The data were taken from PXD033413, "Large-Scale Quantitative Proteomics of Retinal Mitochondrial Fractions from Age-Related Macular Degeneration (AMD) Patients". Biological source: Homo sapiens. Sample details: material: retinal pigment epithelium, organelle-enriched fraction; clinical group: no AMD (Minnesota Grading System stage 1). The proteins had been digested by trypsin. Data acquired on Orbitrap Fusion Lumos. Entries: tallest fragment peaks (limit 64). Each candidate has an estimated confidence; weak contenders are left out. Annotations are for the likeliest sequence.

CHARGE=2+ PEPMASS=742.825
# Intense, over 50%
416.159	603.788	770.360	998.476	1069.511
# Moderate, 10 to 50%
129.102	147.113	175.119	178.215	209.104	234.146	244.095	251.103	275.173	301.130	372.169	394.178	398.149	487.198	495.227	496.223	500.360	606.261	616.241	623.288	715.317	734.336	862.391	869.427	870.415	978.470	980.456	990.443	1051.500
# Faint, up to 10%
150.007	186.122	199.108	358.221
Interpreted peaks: 147.113 [y1] | 234.146 [y2] | 394.178 [y3] | 495.227 [y4] | 623.288 [y5] | 770.360 [y6] | 869.427 [y7] | 998.476 [y8] | 1069.511 [y9] | 603.788 [y10^2+] | 416.159 [b3] | 487.198 [b4] | 616.241 [b5] | 715.317 [b6] | 862.391 [b7] | 990.443 [b8] | 129.102 [y1-H2O] | 606.261 [y5-NH3] | 980.456 [y8-H2O] | 1051.500 [y9-H2O] | 398.149 [b3-H2O] | 251.103 [a2] | 209.104 [HA internal] | 301.130 [YH internal] | 372.169 [YHA internal]
Candidates, best first:
1. DYHAEVFQTC(+57.02)SK [0.99]
Modifications: carbamidomethylation on C10
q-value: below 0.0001